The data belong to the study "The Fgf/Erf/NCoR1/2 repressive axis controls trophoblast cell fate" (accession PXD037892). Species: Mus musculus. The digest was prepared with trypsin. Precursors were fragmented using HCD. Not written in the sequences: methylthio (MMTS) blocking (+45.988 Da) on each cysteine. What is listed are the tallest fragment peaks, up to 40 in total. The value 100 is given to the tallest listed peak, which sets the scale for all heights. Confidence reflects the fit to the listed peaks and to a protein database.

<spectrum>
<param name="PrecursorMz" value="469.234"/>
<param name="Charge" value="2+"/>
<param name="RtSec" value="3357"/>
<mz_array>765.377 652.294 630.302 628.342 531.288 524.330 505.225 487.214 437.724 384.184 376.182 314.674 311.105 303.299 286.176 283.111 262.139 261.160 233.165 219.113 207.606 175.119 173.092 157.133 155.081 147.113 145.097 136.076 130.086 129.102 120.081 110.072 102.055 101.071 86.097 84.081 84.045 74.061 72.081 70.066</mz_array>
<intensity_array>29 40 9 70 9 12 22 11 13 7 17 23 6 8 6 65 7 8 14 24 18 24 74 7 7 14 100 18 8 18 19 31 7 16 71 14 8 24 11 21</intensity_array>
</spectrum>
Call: TALFENDK
Conf.: 0.99
Alternatives: none in contention
Molecular formula: C41H64N10O15
Theoretical neutral mass: 936.4553 Da
Cleavages seen: 6 of 7
Measured neutral mass: 936.453 Da
Order not shown by the fragments: T1-A2
Fragment annotation: y1 = 147.11, y2 = 262.14, y3 = 376.18, y4 = 505.23, y5 = 652.29, y6 = 765.38, b2 = 173.09, b3 = 286.18, y1-H2O = 129.10, y1-NH3 = 130.09, y4-H2O = 487.21, b2-H2O = 155.08, a1 = 74.06, a2 = 145.10, internal LF-CO = 233.17, internal LF = 261.16, immonium E-H2O = 84.05, immonium K-NH3 = 84.08, immonium L/I = 86.10, immonium E = 102.06, immonium F = 120.08